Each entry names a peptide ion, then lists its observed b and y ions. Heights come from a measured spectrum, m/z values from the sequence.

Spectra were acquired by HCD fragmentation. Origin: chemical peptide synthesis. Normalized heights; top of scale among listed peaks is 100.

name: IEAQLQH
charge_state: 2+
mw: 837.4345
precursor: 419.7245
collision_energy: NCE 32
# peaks
156.077/100 [y1]
243.134/51 [b2]
284.135/29 [y2]
397.219/35 [y3]
442.230/13 [b4]
525.278/8 [y4]
596.315/58 [y5]
725.358/30 [y6]

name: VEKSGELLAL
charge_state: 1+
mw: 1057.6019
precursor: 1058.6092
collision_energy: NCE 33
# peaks
203.139/5 [y2]
229.118/23 [b2]
316.223/4 [y3]
357.213/19 [b3]
444.245/39 [b4]
501.267/14 [b5]
630.309/77 [b6]
743.393/100 [b7]
830.498/26 [y8]
856.477/65 [b8]
927.515/47 [b9]
959.541/5 [y9]

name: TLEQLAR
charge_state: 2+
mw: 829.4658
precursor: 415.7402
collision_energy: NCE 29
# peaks
175.119/8 [y1]
215.139/20 [b2]
246.156/8 [y2]
344.182/1 [b3]
359.240/9 [y3]
365.216/2 [y6++]
487.299/25 [y4]
616.341/100 [y5]
729.425/7 [y6]

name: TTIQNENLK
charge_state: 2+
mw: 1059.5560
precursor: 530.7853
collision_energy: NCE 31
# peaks
147.113/69 [y1]
203.103/47 [b2]
260.197/10 [y2]
374.240/11 [y3]
429.738/21 [y7++]
503.282/20 [y4]
617.325/49 [y5]
745.384/100 [y6]
858.468/90 [y7]
914.458/9 [b8]

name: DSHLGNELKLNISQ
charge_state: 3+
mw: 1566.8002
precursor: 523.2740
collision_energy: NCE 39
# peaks
147.076/100 [y1]
234.108/40 [y2]
340.125/69 [b3]
377.162/3 [b7++]
453.209/24 [b4]
497.751/1 [b9++]
510.231/8 [b5]
554.293/7 [b10++]
611.315/10 [b11++]
624.274/12 [b6]
702.414/2 [y6]
753.316/34 [b7]
866.400/27 [b8]
994.495/3 [b9]
1221.622/1 [b11]

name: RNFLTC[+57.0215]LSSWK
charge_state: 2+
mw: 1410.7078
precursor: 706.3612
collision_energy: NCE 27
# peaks
147.113/57 [y1]
271.151/5 [b2]
333.192/53 [y2]
418.220/5 [b3]
420.224/35 [y3]
453.237/8 [b7++]
496.753/5 [b8++]
507.256/25 [y4]
531.304/16 [b4]
620.340/7 [y5]
632.352/16 [b5]
780.371/17 [y6]
792.382/26 [b6]
881.419/15 [y7]
905.466/34 [b7]
992.498/34 [b8]
1079.530/100 [b9]
1255.614/6 [y10]
1265.609/67 [b10]

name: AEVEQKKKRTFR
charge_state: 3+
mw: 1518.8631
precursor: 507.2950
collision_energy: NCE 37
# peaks
175.119/59 [y1]
201.087/43 [b2]
322.187/8 [y2]
354.219/4 [y5++]
418.267/8 [y6++]
423.235/4 [y3]
482.314/13 [y7++]
546.343/42 [y8++]
610.865/91 [y9++]
660.399/100 [y10++]
724.920/27 [y11++]

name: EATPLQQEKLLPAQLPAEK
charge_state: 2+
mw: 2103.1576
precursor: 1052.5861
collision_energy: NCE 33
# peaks
147.113/2 [y1]
201.087/5 [b2]
276.155/8 [y2]
302.135/3 [b3]
347.193/5 [y3]
444.245/100 [y4]
557.329/14 [y5]
640.330/3 [b6]
685.388/3 [y6]
756.425/3 [y7]
768.389/3 [b7]
796.954/4 [y14++]
853.478/64 [y8]
897.431/4 [b8]
902.022/39 [y16++]
952.546/9 [y17++]
966.562/15 [y9]
1025.526/1 [b9]
1079.646/12 [y10]
1138.610/10 [b10]
1207.741/10 [y11]
1251.694/21 [b11]
1336.783/8 [y12]
1464.842/5 [y13]
1660.927/3 [b15]

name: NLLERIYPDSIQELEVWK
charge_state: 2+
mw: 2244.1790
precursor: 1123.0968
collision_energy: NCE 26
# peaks
333.192/43 [y2]
786.407/29 [b13++]
902.509/29 [b7]
907.470/14 [b15++]
957.004/14 [b16++]
1114.589/100 [b9]
1131.604/14 [y9]
1913.001/29 [b16]

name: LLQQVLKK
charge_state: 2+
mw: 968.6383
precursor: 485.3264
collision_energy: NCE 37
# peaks
147.113/100 [y1]
227.175/49 [b2]
275.208/89 [y2]
355.234/18 [b3]
372.242/11 [y6++]
388.292/66 [y3]
428.784/36 [y7++]
483.293/16 [b4]
487.360/41 [y4]
582.361/18 [b5]
615.419/48 [y5]
743.477/79 [y6]
856.561/48 [y7]

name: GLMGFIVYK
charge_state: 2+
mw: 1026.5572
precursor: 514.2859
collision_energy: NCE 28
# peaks
147.113/6 [y1]
171.113/25 [b2]
302.153/3 [b3]
310.176/18 [y2]
359.175/2 [b4]
409.245/15 [y3]
429.233/16 [y7++]
522.329/9 [y4]
669.397/15 [y5]
726.419/100 [y6]
857.459/96 [y7]

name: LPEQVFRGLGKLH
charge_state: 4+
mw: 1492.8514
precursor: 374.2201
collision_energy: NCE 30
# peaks
156.077/100 [y1]
211.144/2 [b2]
227.642/1 [y4++]
269.161/19 [y2]
340.187/1 [b3]
390.746/7 [y7++]
397.256/2 [y3]
454.277/7 [y4]
460.930/41 [y12+++]
464.280/29 [y8++]
468.245/2 [b4]
513.814/22 [y9++]
577.843/30 [y10++]
613.356/5 [b11++]
624.383/4 [y6]
642.365/37 [y11++]
927.552/2 [y8]

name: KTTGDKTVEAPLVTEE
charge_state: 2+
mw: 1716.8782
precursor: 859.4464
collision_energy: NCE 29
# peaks
148.060/17 [y1]
230.150/9 [b2]
277.103/20 [y2]
378.151/49 [y3]
477.219/17 [y4]
503.246/13 [b5]
516.272/15 [b10++]
564.798/47 [b11++]
621.340/100 [b12++]
631.341/14 [b6]
670.875/78 [b13++]
687.356/48 [y6]
721.398/36 [b14++]
732.389/8 [b7]
758.393/12 [y7]
785.920/23 [b15++]
795.399/13 [y15++]
831.457/28 [b8]
960.500/32 [b9]
1031.537/91 [b10]
1128.589/4 [b11]
1241.674/31 [b12]
1340.742/34 [b13]

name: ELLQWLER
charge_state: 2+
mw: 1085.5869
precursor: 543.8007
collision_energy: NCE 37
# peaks
175.119/41 [y1]
243.134/41 [b2]
304.162/24 [y2]
356.218/2 [b3]
417.246/39 [y3]
603.325/100 [y4]
731.383/65 [y5]
844.468/55 [y6]
957.552/2 [y7]